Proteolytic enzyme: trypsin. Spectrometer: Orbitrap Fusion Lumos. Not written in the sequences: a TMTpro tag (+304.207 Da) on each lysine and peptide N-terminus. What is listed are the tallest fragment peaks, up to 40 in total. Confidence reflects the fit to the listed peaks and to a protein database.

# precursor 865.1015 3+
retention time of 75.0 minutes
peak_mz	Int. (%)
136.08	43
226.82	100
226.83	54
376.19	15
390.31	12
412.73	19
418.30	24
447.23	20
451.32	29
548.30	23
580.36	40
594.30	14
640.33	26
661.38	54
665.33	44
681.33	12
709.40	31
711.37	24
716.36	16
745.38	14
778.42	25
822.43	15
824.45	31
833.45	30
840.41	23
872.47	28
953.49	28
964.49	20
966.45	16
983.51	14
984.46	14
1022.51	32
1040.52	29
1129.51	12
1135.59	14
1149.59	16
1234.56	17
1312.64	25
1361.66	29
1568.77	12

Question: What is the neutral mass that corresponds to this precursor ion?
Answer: From (m/z − 1.00728) × 3 we get 2592.283 Da.

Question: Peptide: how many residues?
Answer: The peptide has 15 residues.

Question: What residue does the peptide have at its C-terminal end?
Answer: K, lysine.

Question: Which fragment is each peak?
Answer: b3 = 661.38, Imm-Y = 136.08, y2 = 580.36, b6-H2O = 1022.51, y3 = 709.40, b4 = 824.45, b6 = 1040.52, y1 = 451.32, b5 = 953.49, y4 = 872.47, b2 = 548.30, y5-NH3 = 983.51, b7-H2O = 1135.59

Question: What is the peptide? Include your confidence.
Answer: NELYESINYYQYEEK, 0.99
Apparently also in the isolation window: GYDAEGSYSPDGQWIAFASNR, 3+, precursor 865.74. Ions: y3 = 376.19, y4 = 447.23, y5 = 594.30, b3 = 640.33, y6 = 665.33, b4 = 711.37, y7 = 778.42, b5 = 840.41, b7 = 984.46, y12 = 1361.66